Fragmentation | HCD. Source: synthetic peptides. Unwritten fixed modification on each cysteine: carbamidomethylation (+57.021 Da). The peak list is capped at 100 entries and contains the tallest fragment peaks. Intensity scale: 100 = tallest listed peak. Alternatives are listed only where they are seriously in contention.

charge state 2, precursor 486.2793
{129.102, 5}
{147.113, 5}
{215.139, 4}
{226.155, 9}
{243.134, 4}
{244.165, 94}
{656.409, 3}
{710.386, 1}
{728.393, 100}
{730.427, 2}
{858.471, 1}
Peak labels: [(147.11, "y1"), (244.17, "y2"), (858.47, "y7"), (243.13, "b2"), (728.39, "b6"), (129.10, "y1-H2O"), (226.16, "y2-H2O"), (710.39, "b6-H2O"), (215.14, "a2")]
Likeliest peptide: LETIRDPK (98%)
PTMs: none
Formula: C42H74N12O14
Monoisotopic mass: 970.5447 Da
Bond coverage: 4 of 7
Precursor neutral mass: 970.544 Da
Residues whose order the peaks leave open: T3-D6